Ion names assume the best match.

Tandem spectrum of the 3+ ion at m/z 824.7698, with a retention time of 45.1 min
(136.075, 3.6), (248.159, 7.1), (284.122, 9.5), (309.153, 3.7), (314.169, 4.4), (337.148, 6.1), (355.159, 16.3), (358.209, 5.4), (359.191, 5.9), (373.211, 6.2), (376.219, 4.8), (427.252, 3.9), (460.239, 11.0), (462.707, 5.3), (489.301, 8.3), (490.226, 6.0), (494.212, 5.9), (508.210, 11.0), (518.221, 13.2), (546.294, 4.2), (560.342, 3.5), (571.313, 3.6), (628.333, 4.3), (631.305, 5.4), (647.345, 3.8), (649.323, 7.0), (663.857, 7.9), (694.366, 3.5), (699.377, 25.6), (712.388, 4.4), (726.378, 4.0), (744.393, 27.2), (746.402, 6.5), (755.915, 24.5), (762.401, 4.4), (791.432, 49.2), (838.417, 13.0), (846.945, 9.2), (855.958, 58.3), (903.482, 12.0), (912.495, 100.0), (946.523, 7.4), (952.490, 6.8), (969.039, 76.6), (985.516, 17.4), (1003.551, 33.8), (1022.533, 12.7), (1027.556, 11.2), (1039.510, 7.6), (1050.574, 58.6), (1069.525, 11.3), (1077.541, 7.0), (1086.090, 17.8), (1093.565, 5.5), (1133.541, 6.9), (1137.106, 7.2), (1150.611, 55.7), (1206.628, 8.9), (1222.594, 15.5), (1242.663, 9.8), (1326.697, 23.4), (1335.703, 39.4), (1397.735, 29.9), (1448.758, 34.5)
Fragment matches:
248.159 → y2 +TK
376.219 → y3 +Q
489.301 → y4 +L
560.342 → y5 +A
985.516 → y9
571.313 → y10++ +R
628.333 → y11++ +N
1326.697 → y12 +A
663.857 → y12++
1397.735 → y13 +A
699.377 → y13++
755.915 → y14++ +L
791.432 → y15++ +A
855.958 → y16++ +E
912.495 → y17++ +L
969.039 → y18++ +L
1050.574 → y19++ +Y
1086.090 → y20++ +A
649.323 → b6
762.401 → b7 +L
744.393 → b14++
358.209 → y3-H2O
359.191 → y3-NH3
846.945 → y16-H2O++
903.482 → y17-H2O++
284.122 → b3-H2O
355.159 → b4-H2O
518.221 → b5-H2O
631.305 → b6-H2O
314.169 → int. LEA
427.252 → int. LLEA
136.075 → Y immonium
Match: EATAYLLEALAANRPEQAALQTK
How sure: very high
Alternative assignments: -
PTMs: none
Calculated mass: 2471.3020 Da
From protein: Clathrin heavy chain (PPAR00522_LOCUS12783, A0A7S0V4E8)
Residues: 567-589

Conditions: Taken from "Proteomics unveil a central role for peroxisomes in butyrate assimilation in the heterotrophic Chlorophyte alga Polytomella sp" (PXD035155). Sample origin: Polytomella sp. SAG 198.80. Sample conditions: strain: SAG 198.80; material: cells; medium: HAP medium with acetate (1 gC/L); time: exponential growth phase. The proteins were cleaved with trypsin. Instrument | Q Exactive HF.